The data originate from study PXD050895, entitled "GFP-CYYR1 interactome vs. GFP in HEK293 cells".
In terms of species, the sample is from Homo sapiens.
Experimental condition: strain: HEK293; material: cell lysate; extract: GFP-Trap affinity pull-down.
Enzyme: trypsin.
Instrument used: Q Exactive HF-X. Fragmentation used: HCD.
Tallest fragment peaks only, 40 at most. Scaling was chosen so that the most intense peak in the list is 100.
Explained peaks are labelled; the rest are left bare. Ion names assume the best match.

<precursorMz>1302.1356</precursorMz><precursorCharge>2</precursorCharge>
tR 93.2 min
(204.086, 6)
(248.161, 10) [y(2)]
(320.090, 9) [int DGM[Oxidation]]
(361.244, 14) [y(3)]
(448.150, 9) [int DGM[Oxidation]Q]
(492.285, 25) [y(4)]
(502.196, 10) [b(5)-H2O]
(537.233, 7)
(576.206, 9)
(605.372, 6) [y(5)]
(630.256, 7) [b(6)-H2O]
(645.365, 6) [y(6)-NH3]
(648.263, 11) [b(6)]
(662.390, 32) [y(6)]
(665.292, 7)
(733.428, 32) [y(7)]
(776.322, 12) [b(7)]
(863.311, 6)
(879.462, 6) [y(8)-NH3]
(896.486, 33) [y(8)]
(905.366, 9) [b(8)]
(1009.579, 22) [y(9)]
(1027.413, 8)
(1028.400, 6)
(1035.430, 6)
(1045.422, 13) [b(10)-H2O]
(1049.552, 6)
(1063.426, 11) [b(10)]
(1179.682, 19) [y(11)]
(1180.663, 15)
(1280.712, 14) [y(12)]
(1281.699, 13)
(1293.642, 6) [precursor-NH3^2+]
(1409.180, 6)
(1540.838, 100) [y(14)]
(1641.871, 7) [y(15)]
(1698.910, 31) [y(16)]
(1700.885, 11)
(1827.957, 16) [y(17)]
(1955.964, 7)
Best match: TVDGM[Oxidation]QQEGTPYTGILYAGIMLTK (0.99)
Modifications: oxidation on M5
Calculated monoisotopic mass: 2602.2659 Da
Mass error: -3.5 ppm
Share of listed intensity explained: 81%
Bonds covered: 15 of 23
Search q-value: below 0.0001
Species: Homo sapiens
Measured neutral mass: 2602.257 Da
Residues the ladder does not order: T1-Q6, P11-Y12, G14-I15, T23-K24